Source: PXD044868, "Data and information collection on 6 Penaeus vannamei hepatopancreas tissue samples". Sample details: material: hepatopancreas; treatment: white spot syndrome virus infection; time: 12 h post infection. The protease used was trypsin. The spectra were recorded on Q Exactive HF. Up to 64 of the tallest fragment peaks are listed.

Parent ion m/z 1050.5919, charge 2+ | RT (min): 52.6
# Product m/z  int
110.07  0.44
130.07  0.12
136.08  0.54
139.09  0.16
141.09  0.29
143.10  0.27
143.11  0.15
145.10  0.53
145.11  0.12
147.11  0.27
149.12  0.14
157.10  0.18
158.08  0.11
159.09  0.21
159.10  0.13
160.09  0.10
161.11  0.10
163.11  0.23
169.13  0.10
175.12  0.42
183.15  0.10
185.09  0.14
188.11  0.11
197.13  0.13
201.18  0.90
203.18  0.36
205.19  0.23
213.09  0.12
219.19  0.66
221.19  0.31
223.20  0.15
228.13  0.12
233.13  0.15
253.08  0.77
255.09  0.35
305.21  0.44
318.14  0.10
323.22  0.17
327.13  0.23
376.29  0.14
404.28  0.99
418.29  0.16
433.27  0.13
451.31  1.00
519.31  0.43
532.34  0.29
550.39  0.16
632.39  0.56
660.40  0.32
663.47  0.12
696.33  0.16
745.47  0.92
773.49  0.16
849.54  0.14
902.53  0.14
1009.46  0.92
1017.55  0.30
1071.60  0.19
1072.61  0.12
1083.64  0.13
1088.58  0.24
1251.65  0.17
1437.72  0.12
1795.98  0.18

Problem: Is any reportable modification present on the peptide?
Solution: Yes, specifically an iTRAQ 8-plex tag on the N-terminus and an iTRAQ 8-plex tag on K13.

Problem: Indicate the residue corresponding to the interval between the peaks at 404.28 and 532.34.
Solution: Between the peaks lies a gap of 128.06, matching glutamine (Q), for which the residue mass is 128.06.

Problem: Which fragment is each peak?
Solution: 451.31 [y1 +K[iTRAQ8plex]], 550.39 [y2 +V], 663.47 [y3 +L], 849.54 [y5 +GE], 1083.64 [y7 +AY], 404.28 [b1 +[iTRAQ8plex]-V], 532.34 [b2 +Q], 660.40 [b3 +Q], 773.49 [b4 +L], 902.53 [b5 +E], 1017.55 [b6 +D], 1088.58 [b7 +A], 1251.65 [b8 +Y], 1437.72 [b10 +GE], 376.29 [a1], 632.39 [a3], 136.08 [imm. Y]

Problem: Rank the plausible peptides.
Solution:
1. [iTRAQ8plex]-VQQLEDAYGELVK[iTRAQ8plex]: very high
Probable second peptide in the scan: [iTRAQ8plex]-VDLIPDNPYGFSNSDTVPSESSAFER [z=3] - 175.12 [y1], 519.31 [b2], 696.33 [y6], 745.47 [b4], 1009.46 [y9], 1071.60 [b7]